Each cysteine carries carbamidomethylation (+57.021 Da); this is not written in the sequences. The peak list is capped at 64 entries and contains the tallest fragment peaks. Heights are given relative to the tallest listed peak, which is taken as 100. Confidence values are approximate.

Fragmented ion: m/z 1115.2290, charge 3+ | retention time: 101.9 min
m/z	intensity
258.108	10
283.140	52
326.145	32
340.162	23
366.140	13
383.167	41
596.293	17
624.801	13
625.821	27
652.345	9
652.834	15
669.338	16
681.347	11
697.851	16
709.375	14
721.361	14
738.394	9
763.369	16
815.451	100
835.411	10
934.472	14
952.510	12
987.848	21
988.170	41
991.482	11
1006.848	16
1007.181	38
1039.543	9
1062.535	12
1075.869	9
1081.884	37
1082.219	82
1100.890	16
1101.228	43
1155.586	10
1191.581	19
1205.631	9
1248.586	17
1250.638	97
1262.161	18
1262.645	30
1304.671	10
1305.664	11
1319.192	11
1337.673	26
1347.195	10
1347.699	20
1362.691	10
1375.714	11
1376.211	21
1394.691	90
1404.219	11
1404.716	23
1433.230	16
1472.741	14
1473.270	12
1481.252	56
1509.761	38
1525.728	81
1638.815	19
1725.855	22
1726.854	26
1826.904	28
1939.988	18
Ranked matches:
1) [Carbamyl]-GPQGPGGGGINVQEILTSIMGSPNSHPSEELLK - 99%
Mods: carbamylation on the N-terminus
Chemical formula: C142H231N41O50S
Precursor error: +4.1 ppm
Backbone bonds with an ion: 18 of 32
Annotation:
258.108 QE internal
283.140 PQG internal
326.145 b(3)
340.162 QGPG internal
366.140 b(4)-NH3
383.167 b(4)
625.821 y(11)++
669.338 y(12)++
697.851 y(13)++
763.369 y(14)++
815.451 y(7)
952.510 y(8)
1006.848 y(30)+++
1007.181 y(30)+++ isotope
1039.543 y(9)
1081.884 y(32)+++
1082.219 y(32)+++ isotope
1155.586 y(21)++
1250.638 y(11)
1337.673 y(12)
1347.195 y(25)++
1347.699 y(25)++ isotope
1375.714 y(26)++
1376.211 y(26)++ isotope
1394.691 y(13)
1404.219 y(27)++
1404.716 y(27)++ isotope
1472.741 y(29)-NH3++
1481.252 y(29)++
1509.761 y(30)++
1525.728 y(14)
1638.815 y(15)
1725.855 y(16)
1726.854 y(16) isotope
1826.904 y(17)
1939.988 y(18)

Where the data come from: Sampled organism(s): Homo sapiens. The sample: strain: U2OS; extract: His10-SUMO-2 conjugate purification (denaturing). The digestion used trypsin. The fragments were produced by HCD.